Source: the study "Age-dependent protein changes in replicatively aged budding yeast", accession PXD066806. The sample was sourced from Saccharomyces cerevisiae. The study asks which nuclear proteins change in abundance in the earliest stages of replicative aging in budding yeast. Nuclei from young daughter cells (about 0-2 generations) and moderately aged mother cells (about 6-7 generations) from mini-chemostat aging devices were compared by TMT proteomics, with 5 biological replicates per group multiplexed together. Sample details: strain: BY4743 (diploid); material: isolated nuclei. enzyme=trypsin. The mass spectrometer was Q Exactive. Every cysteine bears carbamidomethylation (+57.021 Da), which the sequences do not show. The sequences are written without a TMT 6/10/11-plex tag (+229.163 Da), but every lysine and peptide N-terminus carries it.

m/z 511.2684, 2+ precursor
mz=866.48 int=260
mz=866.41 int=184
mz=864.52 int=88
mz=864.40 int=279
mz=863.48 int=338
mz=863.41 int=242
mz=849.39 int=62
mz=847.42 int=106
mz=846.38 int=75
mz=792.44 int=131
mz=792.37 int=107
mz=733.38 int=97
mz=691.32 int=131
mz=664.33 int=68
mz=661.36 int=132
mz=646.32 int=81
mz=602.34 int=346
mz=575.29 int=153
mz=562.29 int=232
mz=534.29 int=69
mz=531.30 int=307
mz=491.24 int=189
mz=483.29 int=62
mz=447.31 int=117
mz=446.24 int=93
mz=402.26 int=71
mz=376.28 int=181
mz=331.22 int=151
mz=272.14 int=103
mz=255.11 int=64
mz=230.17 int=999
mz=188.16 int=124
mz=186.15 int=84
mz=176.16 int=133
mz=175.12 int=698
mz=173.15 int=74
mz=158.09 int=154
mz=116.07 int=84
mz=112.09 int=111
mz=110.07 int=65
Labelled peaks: 112.09 immonium R-NH3; 158.09 y1-NH3; 175.12 y1; 230.17 intact tag; 272.14 y2-H2O; 331.22 b1; 534.29 a3; 562.29 b3; 661.36 b4; 691.32 y6; 847.42 b6
Best match: TCAVADR
P(correct): 0.95
Next best: none in contention
Modifications: only the fixed ones
Error: -0.3 ppm
Explained intensity: 41%
Measured neutral mass: 1020.522 Da
Residues the ladder does not order: C2-A3, A5-D6